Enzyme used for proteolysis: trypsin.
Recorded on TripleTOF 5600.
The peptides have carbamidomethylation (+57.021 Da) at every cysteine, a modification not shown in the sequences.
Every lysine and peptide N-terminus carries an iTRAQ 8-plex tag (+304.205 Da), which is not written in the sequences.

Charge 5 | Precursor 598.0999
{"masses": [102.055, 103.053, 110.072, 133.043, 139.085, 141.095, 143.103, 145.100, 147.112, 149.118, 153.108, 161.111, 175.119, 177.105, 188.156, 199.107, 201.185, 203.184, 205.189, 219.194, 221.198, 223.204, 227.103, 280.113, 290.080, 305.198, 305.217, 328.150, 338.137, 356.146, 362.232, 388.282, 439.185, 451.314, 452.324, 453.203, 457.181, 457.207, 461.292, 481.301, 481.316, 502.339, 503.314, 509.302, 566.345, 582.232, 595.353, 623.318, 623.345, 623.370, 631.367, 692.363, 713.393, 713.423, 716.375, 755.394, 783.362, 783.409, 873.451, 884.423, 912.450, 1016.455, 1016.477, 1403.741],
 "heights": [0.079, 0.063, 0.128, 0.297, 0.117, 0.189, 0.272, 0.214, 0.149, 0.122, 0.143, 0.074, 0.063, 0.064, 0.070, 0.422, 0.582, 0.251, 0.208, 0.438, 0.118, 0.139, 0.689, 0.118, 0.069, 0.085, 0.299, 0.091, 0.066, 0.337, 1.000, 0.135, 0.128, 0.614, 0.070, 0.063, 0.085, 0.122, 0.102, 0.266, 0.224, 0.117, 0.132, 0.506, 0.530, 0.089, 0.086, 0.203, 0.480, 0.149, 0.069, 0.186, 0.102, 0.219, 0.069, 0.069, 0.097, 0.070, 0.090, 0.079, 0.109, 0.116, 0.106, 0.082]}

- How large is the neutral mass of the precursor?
  2985.463 Da [(m/z − 1.00728) × 5].

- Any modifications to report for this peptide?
  None.

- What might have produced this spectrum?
  GFNCESKPEPEETCFDK
Confidence: secure

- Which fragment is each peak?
  102.055 = imm. E, 133.043 = imm. C(cam), 338.137 = EPE-H2O internal, 356.146 = EPE internal, 362.232 = b1, 451.314 = y1, 481.301 = a2, 509.302 = b2, 566.345 = y2, 595.353 = a3, 623.345 = b3, 692.363 = y12(3+), 713.423 = y3, 716.375 = b7(2+), 783.362 = b4, 873.451 = y4